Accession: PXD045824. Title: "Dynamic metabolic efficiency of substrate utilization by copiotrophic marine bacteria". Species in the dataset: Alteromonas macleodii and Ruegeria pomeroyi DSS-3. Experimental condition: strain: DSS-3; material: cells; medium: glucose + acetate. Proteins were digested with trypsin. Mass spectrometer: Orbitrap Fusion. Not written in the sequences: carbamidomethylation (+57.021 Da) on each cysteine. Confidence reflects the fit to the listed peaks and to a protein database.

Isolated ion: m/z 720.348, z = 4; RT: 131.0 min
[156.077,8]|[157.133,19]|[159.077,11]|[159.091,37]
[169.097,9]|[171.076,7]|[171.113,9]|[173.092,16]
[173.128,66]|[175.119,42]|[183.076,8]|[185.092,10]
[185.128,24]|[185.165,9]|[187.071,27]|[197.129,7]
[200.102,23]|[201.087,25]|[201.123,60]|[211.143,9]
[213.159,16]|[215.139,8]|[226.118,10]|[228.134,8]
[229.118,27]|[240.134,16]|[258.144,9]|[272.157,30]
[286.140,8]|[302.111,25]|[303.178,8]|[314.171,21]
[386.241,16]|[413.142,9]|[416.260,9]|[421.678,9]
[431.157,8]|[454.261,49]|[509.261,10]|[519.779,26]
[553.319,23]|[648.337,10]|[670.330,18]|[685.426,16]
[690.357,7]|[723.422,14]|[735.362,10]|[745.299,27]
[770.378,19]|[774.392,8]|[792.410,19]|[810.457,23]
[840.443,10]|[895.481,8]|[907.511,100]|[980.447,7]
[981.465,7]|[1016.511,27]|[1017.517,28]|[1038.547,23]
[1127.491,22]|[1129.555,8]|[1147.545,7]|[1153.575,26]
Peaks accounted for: 175.119 -> y1, 303.178 -> y2, 416.260 -> y3, 553.319 -> y4, 723.422 -> y6, 810.457 -> y7, 907.511 -> y8, 454.261 -> y8++, 1038.547 -> y9, 519.779 -> y9++, 1153.575 -> y10, 670.330 -> y11++, 770.378 -> y13++, 201.123 -> b2, 272.157 -> b3, 745.299 -> b7, 1127.491 -> b11, 980.447 -> b10-H2O, 173.128 -> a2, 157.133 -> internal LA-CO, 159.077 -> internal AD-CO, 171.113 -> internal VA, 173.092 -> internal AE-CO, 183.076 -> internal AE-H2O, 185.092 -> internal PS, 185.128 -> internal LA, 185.165 -> internal VL-CO, 187.071 -> internal AD, 197.129 -> internal PV, 201.087 -> internal AE, 213.159 -> internal VL, 229.118 -> internal EV, 240.134 -> internal SGI-H2O, 258.144 -> internal SGI, 286.140 -> internal VAD, 302.111 -> internal WD, 314.171 -> internal LAE, 413.142 -> internal EWD-H2O, 431.157 -> internal EWD, 159.091 -> W immonium
Leading candidate: TVADQDDPVGEVLAEWDMPSGIHIQR [almost certain, 99%]
Mods: none
Elemental formula: C124H192N34O43S
Calculated monoisotopic mass: 2877.3603 Da
Bond coverage: 15 of 25
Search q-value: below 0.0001
Measured neutral mass: 2877.363 Da